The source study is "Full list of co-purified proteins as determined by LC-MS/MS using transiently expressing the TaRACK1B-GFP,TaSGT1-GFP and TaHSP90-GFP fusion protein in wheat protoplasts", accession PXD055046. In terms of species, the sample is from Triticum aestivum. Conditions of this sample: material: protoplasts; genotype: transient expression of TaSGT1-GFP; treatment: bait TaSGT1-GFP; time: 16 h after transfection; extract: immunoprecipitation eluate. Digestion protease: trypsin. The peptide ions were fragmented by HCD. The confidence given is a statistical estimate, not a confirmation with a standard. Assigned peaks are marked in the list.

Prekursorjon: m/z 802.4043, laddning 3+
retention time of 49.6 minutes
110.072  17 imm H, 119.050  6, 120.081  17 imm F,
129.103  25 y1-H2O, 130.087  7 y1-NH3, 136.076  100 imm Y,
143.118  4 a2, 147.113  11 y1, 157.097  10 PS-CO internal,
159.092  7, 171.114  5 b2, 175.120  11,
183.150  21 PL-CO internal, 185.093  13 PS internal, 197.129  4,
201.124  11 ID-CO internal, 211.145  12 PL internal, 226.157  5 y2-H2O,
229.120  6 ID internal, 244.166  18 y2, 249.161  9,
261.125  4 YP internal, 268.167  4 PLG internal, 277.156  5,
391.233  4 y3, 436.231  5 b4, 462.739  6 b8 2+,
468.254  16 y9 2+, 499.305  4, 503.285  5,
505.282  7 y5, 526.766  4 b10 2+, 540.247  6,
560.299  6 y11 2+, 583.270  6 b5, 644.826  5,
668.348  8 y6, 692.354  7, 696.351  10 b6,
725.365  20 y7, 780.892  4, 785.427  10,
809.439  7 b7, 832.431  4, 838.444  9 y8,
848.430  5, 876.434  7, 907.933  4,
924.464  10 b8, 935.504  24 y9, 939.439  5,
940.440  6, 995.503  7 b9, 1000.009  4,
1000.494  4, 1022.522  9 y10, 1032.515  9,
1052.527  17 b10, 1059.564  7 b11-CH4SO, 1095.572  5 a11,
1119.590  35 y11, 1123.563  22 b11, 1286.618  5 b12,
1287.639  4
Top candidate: AVHQM(ox)IIDAGAYPSPLGYGGFPK [99%]
Modified residues: oxidation on M5; Molecular formula: C111H165N27O31S; Monoisotopic mass: 2404.1886 Da; Precursor mass error: +1.0 ppm; Intensity explained: 80%; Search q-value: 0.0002; Measured neutral mass: 2404.191 Da; Order not shown by the fragments: A1-V2, H3-Q4